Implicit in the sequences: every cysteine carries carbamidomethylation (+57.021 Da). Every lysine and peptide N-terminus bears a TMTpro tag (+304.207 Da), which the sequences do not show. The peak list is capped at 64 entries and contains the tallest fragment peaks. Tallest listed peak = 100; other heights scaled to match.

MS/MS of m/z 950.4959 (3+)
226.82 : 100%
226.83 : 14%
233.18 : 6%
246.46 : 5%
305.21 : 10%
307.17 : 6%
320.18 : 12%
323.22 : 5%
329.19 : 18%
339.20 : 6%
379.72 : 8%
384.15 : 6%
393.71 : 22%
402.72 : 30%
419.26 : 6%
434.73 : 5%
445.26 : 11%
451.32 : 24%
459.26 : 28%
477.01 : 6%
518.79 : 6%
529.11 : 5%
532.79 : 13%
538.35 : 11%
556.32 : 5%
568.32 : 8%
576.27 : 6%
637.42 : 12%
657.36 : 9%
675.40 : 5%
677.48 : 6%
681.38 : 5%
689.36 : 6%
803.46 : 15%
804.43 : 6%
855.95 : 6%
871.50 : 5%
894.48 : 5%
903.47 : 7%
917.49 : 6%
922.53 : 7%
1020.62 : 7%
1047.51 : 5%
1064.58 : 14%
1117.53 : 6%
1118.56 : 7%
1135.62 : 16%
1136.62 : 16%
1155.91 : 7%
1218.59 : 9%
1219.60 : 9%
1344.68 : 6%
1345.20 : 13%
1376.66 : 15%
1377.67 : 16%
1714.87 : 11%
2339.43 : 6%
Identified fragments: y5 = 576.27; y6 +L = 689.36; y10 = 1117.53; y11 +T = 1218.59; y13 +GT = 1376.66; y16 +PLQ = 1714.87; b1 +N = 419.26; b2 +H = 556.32; b3 +T = 657.36; b3^2 = 329.19; b4 +F = 804.43; b4^2 = 402.72; b5^2 +L = 459.26; b6 +F = 1064.58; b6^2 = 532.79; b7 +A = 1135.62; b7^2 = 568.32; b3-18^2 = 320.18; b4-18^2 = 393.71; PLQ internal = 339.20; cleaved tag = 305.21; b7 isotope = 1136.62; y11 isotope = 1219.60; y13 isotope = 1377.67
Best match: NHTFLFAPLQGTTAEEVLSAQDR
Match confidence: near certain, 99%
Mods: only the fixed ones
Theoretical neutral mass: 2848.4680 Da
Precursor mass error: -0.8 ppm
From protein: Thiol-disulfide oxidoreductase (yuxK, Q6ML07)

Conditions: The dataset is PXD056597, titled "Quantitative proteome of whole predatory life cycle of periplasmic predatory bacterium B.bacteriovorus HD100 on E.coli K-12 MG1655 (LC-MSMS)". The sample comes from Bdellovibrio bacteriovorus HD100. Sample details: strain: HD100 and K-12 MG1655; material: cell pellet; genotype: wild type; medium: Ca/HEPES buffer. The peptides come from proteins digested with trypsin. Mass spectrometer: Orbitrap Fusion Lumos.